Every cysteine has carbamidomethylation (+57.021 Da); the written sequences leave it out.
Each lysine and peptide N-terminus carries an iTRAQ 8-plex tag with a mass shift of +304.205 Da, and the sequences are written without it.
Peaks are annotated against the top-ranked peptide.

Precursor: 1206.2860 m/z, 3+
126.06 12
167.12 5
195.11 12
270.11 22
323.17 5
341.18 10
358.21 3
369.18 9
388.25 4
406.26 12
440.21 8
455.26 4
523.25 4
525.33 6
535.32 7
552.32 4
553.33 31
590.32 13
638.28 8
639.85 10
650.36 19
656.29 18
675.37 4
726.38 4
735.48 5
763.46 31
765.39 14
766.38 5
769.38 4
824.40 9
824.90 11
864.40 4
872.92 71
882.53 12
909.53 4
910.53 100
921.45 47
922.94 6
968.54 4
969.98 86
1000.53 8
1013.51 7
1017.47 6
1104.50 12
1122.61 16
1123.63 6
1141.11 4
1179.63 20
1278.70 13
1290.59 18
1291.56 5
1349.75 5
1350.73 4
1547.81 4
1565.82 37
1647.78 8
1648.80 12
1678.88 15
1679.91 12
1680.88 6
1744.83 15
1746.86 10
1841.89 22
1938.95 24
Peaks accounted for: [(910.53, "b5"), (969.98, "y16^2"), (872.92, "y14^2"), (921.45, "y15^2"), (1565.82, "b12"), (763.46, "b4"), (553.33, "b2"), (1938.95, "y16"), (270.11, "internal-PDG"), (1841.89, "y15"), (1179.63, "b8"), (650.36, "y5"), (1290.59, "y10"), (1122.61, "b7"), (1744.83, "y14"), (1678.88, "b13"), (765.39, "y6"), (1278.70, "b9"), (1104.50, "y9"), (406.26, "b1"), (882.53, "a5"), (195.11, "internal-PP"), (824.90, "y13^2 13C"), (369.18, "internal-PDGV"), (824.40, "y13^2"), (440.21, "internal-PDGVA"), (1647.78, "y13"), (535.32, "b2-H2O"), (1017.47, "y8"), (525.33, "a2"), (1349.75, "b10"), (167.12, "internal-PP-CO"), (455.26, "internal-PLFP"), (864.40, "y14-NH3^2"), (1547.81, "b12-H2O"), (358.21, "internal-FPL")]
Proposed sequence: TFPLFPDGVATDIPPPPFLWSHDDQYLAR
Est. probability: 99%
Runners-up: -
PTMs: only the fixed ones | Formula: C165[13C]7H246N39[15N]O46 | Calculated monoisotopic mass: 3615.8345 Da | Mass error: +0.5 ppm | Bond coverage: 18 of 28 | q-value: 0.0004 | Source protein: RRM domain-containing protein (PTTT1_LOCUS53452, A0A8J9TZX2) | Taxon: Phaeodactylum tricornutum | Neutral mass: 3615.836 Da

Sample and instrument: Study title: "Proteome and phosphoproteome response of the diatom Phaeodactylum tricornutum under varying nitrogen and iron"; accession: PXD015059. Taxonomy: Phaeodactylum tricornutum. The diatom Phaeodactylum tricornutum was grown under varying iron levels over a diel cycle, or under short-term nitrogen changes with different nitrogen sources. The proteome and phosphoproteome were profiled with iTRAQ labelling to find phosphorylation changes tied to nutrient status. Protease for the digest: trypsin. Instrument used: LTQ Orbitrap Velos.